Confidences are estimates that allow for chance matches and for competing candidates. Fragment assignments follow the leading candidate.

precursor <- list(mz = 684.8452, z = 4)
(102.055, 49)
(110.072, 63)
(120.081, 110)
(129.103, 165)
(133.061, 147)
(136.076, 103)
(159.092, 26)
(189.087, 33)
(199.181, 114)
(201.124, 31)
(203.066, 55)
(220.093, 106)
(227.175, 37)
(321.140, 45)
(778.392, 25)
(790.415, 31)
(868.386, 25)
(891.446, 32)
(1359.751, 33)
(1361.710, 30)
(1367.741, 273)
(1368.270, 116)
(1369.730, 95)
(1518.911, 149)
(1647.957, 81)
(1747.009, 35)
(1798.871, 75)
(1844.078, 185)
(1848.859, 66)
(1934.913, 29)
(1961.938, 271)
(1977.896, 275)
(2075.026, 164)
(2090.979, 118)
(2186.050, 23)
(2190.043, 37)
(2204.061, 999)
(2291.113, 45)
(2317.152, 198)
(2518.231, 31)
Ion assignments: 102.055 imm(E); 110.072 imm(H); 133.061 y1; 136.076 imm(Y); 189.087 internal TS; 199.181 a2; 201.124 internal VT; 203.066 y2-NH3; 220.093 y2; 227.175 b2; 321.140 y3; 1798.871 b16; 1961.938 b17; 2075.026 b18; 2186.050 b19-H2O; 2204.061 b19; 2317.152 b20
Top hit: IIGGTEC(cam)KPHSRPYMAYLEIVTSN - good
Theoretical neutral mass: 2735.3411 Da | Matched intensity: 56% | Cleavages seen: 9 of 23 | Protein match: Chymase (CMA1, P23946) | Location: 22-45 | Protein's organism: Homo sapiens | Residues the ladder does not order: G3-A16

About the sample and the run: Sample source (organism): Homo sapiens. The sample: material: jejunum biopsy tissue; extract: peptides, guanidine HCl homogenate, acetonitrile precipitation, HLB solid phase extraction, reduced and alkylated. The samples were not digested with a protease. The instrument was Q Exactive.